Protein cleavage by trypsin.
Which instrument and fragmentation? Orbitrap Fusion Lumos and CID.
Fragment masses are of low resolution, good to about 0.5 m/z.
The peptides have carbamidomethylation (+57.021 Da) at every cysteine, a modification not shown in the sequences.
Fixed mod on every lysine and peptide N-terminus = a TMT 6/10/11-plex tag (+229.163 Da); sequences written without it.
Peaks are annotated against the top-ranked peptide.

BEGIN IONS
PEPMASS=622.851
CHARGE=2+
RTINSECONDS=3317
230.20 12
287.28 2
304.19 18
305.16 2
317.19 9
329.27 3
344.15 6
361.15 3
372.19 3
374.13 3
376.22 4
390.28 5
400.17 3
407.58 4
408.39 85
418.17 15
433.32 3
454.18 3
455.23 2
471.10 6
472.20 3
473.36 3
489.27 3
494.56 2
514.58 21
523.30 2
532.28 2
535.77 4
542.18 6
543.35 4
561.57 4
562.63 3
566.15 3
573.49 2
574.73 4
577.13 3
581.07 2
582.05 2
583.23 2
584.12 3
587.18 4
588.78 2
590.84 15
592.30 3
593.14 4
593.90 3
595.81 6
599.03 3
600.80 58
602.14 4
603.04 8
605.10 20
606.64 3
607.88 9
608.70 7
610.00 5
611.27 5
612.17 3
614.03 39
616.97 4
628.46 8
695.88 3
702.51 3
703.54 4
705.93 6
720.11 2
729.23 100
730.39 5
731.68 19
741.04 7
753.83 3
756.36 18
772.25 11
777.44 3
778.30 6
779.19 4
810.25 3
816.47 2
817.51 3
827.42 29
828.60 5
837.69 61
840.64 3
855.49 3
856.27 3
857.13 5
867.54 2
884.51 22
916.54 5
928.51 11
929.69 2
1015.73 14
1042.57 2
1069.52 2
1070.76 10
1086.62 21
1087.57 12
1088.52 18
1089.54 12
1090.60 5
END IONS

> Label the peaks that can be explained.
361.15 y2, 489.27 y3, 827.42 y6, 928.51 y7, 317.19 b1, 418.17 b2, 628.46 b4, 756.36 b5, 884.51 b6, 344.15 y2-NH3, 400.17 b2-H2O, 867.54 b6-NH3, 390.28 a2, 614.03 p-H2O²⁺, 828.60 y6 13C, 929.69 y7 13C

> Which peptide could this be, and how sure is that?
STPLQQWR
ID confidence: 0.99

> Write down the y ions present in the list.
y2, y3, y6 and y7.

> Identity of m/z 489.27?
The peak at m/z 489.27 comes from y3, that is, the last 3 residues (QWR), charge 1+.

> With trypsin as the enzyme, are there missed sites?
None present.

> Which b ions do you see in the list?
b1, b2, b4, b5 and b6.